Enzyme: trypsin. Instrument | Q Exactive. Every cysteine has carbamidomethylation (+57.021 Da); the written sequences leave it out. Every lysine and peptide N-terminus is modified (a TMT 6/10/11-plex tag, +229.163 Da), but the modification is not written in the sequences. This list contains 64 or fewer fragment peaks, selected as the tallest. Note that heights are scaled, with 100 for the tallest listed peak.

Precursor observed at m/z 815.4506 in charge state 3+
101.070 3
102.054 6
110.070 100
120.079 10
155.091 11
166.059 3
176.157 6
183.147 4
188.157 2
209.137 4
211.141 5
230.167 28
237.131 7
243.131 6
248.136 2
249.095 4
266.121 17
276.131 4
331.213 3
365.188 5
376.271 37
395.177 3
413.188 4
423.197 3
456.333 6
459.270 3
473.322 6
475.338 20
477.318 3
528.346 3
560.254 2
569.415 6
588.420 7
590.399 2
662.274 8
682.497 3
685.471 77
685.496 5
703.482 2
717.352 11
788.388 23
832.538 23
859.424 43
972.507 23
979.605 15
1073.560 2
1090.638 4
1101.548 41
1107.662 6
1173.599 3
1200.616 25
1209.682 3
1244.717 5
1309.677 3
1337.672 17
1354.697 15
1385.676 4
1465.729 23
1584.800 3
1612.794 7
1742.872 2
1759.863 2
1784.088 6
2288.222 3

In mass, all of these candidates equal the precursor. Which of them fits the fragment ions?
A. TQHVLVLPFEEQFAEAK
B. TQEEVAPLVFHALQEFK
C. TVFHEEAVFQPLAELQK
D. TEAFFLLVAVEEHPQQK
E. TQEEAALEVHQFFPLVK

E
b and y ions matched in the spectrum: 3 for A, 4 for B, 3 for C, 2 for D and 20 for E.

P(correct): 0.99
Peak labels: 101.070 imm(Q) | 102.054 imm(E) | 110.070 imm(H) | 120.079 imm(F) | 183.147 int PL-28 | 209.137 int VH-28 | 211.141 int PL | 230.167 whole tag | 237.131 int VH | 243.131 int LE | 248.136 int QF-28 | 266.121 int HQ | 276.131 int QF | 331.213 b1 | 365.188 int VHQ | 376.271 y1 | 413.188 int HQF | 423.197 int QFF | 459.270 b2 | 475.338 y2 | 560.254 int HQFF | 588.420 y3 | 685.471 y4 | 717.352 b4 | 788.388 b5 | 832.538 y5 | 859.424 b6 | 972.507 b7 | 979.605 y6 | 1073.560 a8 | 1090.638 y7-17 | 1101.548 b8 | 1107.662 y7 | 1200.616 b9 | 1244.717 y8 | 1309.677 a10 | 1337.672 b10 | 1465.729 b11 | 1584.800 a12 | 1612.794 b12 | 1759.863 b13